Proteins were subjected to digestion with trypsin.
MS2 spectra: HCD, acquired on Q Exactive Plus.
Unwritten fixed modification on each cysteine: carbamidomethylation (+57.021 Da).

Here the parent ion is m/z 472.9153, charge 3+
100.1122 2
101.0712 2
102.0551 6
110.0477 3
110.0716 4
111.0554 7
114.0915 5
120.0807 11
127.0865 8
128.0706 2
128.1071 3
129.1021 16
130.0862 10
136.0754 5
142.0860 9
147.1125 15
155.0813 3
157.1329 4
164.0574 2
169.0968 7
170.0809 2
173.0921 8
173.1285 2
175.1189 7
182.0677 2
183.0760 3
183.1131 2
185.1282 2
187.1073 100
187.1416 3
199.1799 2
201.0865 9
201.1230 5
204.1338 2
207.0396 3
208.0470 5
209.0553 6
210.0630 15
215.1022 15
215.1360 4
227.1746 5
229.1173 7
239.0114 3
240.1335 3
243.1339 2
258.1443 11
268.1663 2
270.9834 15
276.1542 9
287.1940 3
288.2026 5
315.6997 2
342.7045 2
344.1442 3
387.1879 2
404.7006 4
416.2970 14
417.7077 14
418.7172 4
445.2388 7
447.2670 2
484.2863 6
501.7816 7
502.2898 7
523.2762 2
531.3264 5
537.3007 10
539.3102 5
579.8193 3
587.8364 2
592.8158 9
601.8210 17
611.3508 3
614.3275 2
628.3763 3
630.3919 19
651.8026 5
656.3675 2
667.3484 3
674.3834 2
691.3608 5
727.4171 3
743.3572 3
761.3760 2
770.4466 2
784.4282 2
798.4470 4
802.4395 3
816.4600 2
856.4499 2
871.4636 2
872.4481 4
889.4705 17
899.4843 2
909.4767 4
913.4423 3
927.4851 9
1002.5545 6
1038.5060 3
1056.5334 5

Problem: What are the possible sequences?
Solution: DVEALSQRLEEK
Assignment confidence: high

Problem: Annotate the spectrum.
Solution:
147.11 y(1) +K
276.15 y(2) +E
674.38 y(5) +RLE
802.44 y(6) +Q
889.47 y(7) +S
445.24 y(7)²⁺
1002.55 y(8) +L
501.78 y(8)²⁺
537.30 y(9)²⁺ +A
601.82 y(10)²⁺ +E
215.10 b(2) +DV
344.14 b(3) +E
743.36 b(7)
129.10 y(1)-H2O
130.09 y(1)-NH3
258.14 y(2)-H2O
387.19 y(3)-H2O
656.37 y(5)-H2O
784.43 y(6)-H2O
871.46 y(7)-H2O
872.45 y(7)-NH3
592.82 y(10)-H2O²⁺
187.11 a(2)
157.13 internal AL-CO
173.09 internal EA-CO
173.13 internal LS-CO
183.08 internal EA-H2O
183.11 internal LS-H2O
185.13 internal AL
201.09 internal EA
201.12 internal LS
229.12 internal VE
243.13 internal LE
101.07 imm. Q
102.06 imm. E

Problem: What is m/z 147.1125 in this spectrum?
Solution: m/z 147.1125 is y(1): the last residue (K), charge 1+.